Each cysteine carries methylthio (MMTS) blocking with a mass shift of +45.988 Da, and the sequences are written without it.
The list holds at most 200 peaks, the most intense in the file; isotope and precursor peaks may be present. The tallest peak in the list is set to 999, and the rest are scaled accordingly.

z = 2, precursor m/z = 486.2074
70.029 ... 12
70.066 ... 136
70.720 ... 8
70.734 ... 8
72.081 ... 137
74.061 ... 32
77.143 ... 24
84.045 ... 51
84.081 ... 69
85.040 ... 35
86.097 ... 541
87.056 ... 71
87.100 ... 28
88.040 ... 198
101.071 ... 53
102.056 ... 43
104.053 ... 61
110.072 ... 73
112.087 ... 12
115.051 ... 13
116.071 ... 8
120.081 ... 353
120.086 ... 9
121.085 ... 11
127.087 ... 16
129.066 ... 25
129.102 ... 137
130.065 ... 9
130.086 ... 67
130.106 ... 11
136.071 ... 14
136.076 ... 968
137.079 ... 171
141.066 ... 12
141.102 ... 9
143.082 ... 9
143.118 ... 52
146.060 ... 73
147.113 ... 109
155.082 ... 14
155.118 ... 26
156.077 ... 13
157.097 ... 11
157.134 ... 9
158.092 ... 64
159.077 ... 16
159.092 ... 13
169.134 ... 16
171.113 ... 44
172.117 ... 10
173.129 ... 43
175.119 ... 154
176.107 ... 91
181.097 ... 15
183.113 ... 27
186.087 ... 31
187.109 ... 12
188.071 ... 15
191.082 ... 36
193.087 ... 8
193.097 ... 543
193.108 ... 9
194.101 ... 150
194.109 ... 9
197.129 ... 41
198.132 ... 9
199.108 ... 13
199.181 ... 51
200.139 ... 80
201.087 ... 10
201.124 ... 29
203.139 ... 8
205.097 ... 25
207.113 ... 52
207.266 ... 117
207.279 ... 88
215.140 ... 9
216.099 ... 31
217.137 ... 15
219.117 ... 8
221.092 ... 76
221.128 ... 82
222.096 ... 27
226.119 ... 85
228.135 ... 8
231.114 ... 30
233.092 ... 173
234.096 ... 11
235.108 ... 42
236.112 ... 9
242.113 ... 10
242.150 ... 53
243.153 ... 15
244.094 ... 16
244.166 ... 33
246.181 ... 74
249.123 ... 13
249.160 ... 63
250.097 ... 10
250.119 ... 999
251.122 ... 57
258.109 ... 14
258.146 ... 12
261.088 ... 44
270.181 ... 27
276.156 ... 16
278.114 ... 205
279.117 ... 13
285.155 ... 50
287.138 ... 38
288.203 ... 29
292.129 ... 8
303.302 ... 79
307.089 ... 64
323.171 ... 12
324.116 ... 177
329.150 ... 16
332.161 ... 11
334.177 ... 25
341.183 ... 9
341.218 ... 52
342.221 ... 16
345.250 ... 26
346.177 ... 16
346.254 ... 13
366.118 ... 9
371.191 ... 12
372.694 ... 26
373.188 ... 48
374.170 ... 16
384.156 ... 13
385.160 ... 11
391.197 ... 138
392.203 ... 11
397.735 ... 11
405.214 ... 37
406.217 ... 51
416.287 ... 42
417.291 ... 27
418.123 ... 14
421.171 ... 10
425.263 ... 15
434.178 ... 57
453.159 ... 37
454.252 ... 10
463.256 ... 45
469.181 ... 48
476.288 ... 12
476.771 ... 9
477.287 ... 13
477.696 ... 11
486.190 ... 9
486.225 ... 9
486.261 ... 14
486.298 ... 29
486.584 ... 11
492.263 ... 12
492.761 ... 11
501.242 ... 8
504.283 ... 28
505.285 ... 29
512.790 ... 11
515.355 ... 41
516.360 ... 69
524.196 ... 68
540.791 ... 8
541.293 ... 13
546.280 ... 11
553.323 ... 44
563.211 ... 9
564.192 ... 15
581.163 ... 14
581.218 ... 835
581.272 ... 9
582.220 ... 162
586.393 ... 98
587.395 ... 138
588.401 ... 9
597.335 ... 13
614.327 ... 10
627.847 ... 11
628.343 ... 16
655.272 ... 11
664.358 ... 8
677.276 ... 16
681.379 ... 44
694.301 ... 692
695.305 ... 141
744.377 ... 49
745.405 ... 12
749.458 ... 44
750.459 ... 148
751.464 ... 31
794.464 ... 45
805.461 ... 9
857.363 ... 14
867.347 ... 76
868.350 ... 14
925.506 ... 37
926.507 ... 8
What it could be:
1) NYLGAECR, almost certain
Modified residues: only the fixed ones | Explained intensity: 50% | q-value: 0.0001 | Source protein: Protein flightless-1 homolog (Flii, Q9JJ28) | Organism: Mus musculus | Observed mass: 970.400 Da | Order not shown by the fragments: none
Peak assignments: 250.119 a2, 136.076 imm. Y, 581.218 y5, 694.301 y6, 86.097 imm. L/I, 278.114 b2, 324.116 y2, 137.079 imm. Y+i, 582.220 y5+i, 175.119 y1, 695.305 y6+i, 391.197 b3, 87.056 a1, 524.196 y4, 158.092 y1-17, 307.089 y2-17, 251.122 a2+i, 101.071 GA-28 internal, 242.150 LGA internal, 143.118 LG-28 internal, 84.045 imm. E-18, 373.188 b3-18, 171.113 LG internal, 261.088 b2-17, 102.056 imm. E, 405.214 YLGA internal, 453.159 y3, 87.100 imm. L/I+i, 334.177 YLG internal, 129.066 GA internal, 374.170 b3-17, 677.276 y6-17, 564.192 y5-17, 243.153 LGA internal+i, 258.109 GAE internal, 857.363 y7, 279.117 b2+i, 112.087 imm. R-17, 371.191 LGAE internal, 392.203 b3+i, 477.696 p-17^2, 201.087 AE internal, 172.117 LG internal+i, 563.211 y5-18, 501.242 b5-18
Apparently also in the isolation window: GYYAVAVVK (2+, m/z 485.27): 147.113 y1, 221.092 b2, 246.181 y2, 345.250 y3, 384.156 b3, 416.287 y4, 515.355 y5, 586.393 y6, 749.458 y7

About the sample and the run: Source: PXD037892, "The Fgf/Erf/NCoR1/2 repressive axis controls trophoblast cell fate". Species: Mus musculus. Experimental condition: strain: TSGFP trophoblast stem cell line; material: trophoblast stem cells; genotype: Tbl1x-3xFlag overexpression; treatment: PD0325901; dose: 3 µM; extract: anti-FLAG co-immunoprecipitation of nuclear extract, on-bead digest; method: Q Exactive HF. Proteolytic enzyme: trypsin. MS2 fragmentation method: HCD.